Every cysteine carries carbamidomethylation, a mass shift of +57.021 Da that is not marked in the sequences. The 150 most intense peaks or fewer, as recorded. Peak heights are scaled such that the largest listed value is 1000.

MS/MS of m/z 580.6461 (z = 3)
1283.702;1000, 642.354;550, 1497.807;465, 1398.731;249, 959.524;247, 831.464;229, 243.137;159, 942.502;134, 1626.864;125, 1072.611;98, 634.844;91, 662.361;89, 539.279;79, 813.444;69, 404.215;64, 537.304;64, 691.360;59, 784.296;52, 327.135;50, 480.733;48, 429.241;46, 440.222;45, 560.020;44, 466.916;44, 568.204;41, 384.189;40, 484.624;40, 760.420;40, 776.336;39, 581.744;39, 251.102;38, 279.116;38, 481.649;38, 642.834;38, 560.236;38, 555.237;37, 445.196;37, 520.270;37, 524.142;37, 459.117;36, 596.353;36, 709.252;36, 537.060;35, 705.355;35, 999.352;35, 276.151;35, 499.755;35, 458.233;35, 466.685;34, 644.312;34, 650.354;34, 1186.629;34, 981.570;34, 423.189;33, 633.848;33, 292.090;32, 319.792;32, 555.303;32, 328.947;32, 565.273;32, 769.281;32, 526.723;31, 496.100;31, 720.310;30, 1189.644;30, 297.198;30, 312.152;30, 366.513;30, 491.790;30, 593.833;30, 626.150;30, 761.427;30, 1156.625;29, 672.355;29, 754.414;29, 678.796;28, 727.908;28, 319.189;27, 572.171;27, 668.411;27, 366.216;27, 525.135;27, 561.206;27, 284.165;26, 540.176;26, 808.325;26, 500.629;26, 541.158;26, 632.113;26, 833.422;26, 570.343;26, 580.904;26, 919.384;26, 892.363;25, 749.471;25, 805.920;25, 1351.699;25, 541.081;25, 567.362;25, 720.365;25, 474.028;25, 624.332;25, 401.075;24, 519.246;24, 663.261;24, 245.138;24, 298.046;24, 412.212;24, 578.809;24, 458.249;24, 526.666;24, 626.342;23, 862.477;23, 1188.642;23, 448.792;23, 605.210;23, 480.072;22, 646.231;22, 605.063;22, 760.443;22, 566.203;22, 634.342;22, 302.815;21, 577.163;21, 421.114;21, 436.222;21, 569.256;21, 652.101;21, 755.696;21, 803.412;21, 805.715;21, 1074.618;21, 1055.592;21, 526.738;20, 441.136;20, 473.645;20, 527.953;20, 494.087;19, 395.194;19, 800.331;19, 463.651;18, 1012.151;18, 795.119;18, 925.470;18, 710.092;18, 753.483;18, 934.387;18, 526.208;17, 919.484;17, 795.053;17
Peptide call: LEVDPNIQAVRTQEK (very high, 99%)
Theoretical neutral mass: 1738.9214 Da
Precursor error: -2.8 ppm
Matched intensity: 50%
Peaks accounted for:
b(2) 243.137
y(2) 276.151
internal-VDP 312.152
y(3) 404.215
y(12)³⁺ 466.916
y(10)²⁺ 593.833
y(11)-NH3²⁺ 633.848
y(11)²⁺ 642.354
y(12)-NH3²⁺ 691.360
y(6) 760.420
y(6) 13C 761.427
y(7)-H2O 813.444
y(7) 831.464
y(8)-NH3 942.502
y(8) 959.524
y(9)-NH3 1055.592
y(9) 1072.611
y(10) 1186.629
y(11) 1283.702
y(12) 1398.731
y(13) 1497.807
y(14) 1626.864

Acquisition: Material from Bos taurus was analysed. Conditions of this sample: strain: Holstein (donor dams); material: pooled embryos; setting: developed in vivo; time: blastocyst. The protease used was trypsin. Instrument for these spectra: timsTOF Pro.